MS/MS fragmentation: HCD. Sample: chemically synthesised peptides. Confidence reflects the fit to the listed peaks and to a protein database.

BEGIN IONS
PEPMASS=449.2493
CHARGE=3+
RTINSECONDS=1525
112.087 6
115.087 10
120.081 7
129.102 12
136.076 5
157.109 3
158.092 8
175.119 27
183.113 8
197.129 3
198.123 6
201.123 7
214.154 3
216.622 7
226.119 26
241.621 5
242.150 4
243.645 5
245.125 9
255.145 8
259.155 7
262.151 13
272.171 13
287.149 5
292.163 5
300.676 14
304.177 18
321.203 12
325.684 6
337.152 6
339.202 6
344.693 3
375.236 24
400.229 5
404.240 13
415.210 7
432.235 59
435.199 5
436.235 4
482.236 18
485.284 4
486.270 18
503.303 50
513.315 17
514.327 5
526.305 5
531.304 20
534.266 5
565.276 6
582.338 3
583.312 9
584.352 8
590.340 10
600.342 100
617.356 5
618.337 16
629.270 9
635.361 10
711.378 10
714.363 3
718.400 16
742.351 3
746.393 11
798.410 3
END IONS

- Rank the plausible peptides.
  RFQVSQPQISR - high

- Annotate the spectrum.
  112.087 imm(R-17), 120.081 imm(F), 157.109 y1-18, 158.092 y1-17, 175.119 y1, 183.113 internal-IS-18, 198.123 internal-QP-28, 201.123 internal-IS, 214.154 internal-QI-28, 216.622 b3^2+, 226.119 internal-QP, 242.150 internal-QI, 245.125 y2-17, 262.151 y2, 287.149 b2-17, 292.163 y5-17^2+, 300.676 y5^2+, 304.177 b2, 339.202 internal-PQI, 375.236 y3, 404.240 a3, 415.210 b3-17, 432.235 b3, 485.284 y4-18, 486.270 y4-17, 531.304 b4, 582.338 y5-18, 590.340 a5, 600.342 y5, 618.337 b5, 711.378 y6-17, 718.400 a6, 746.393 b6, 798.410 y7-17

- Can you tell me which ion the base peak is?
  Ion: y5. m/z: 600.342. Corresponds to the last 5 residues (PQISR), charge 1+.